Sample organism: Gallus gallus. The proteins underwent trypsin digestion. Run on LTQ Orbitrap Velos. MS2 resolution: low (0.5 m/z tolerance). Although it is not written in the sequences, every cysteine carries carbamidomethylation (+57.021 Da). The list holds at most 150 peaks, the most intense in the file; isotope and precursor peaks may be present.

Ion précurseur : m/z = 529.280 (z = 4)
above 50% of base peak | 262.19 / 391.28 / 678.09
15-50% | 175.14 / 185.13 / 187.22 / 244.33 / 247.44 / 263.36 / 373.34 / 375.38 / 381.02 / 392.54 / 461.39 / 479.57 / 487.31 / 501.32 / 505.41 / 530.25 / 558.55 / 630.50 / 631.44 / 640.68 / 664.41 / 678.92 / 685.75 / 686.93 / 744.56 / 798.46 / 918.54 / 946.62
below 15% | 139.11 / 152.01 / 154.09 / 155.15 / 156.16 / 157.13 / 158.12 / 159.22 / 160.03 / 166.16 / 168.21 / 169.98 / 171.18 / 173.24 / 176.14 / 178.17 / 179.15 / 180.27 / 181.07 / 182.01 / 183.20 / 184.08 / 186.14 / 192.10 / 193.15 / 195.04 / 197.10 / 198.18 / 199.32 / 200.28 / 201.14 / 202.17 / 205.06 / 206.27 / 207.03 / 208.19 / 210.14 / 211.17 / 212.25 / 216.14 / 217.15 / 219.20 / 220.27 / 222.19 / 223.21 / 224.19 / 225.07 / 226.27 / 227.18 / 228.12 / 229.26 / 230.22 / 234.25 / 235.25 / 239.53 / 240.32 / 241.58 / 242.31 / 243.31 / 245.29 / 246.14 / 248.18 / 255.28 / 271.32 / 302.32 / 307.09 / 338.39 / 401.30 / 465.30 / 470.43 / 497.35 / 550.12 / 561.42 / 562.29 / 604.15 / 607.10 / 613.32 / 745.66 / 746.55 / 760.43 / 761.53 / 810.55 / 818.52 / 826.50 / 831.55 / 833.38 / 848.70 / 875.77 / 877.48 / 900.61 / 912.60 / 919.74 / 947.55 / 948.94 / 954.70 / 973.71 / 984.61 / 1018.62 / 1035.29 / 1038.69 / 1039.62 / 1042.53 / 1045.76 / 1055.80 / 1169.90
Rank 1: MRIETLSSHIADIQKESR 99%
Modified residues: none
Elemental formula: C88H152N28O30S
Explained intensity: 34%
Taxon: Gallus gallus
Observed mass: 2113.091 Da
Order taken from the database: M1-I3, E4-T5, H9-I10, A11-D12, I13-Q14
What each peak is: 262.19: y2 | 391.28: y3 | 678.09: b12(2+) | 744.56: b6 | 946.62: y8 | 175.14: y1 | 631.44: b5 | 798.46: b14(2+) | 501.32: y4-H2O | 381.02: y6(2+) | 918.54: b8 | 760.43: y6 | 201.14: b3(2+) | 158.12: y1-NH3 | 831.55: b7 | 745.66: b6 M+1 | 401.30: b3 | 919.74: b8 M+1 | 947.55: y8 M+1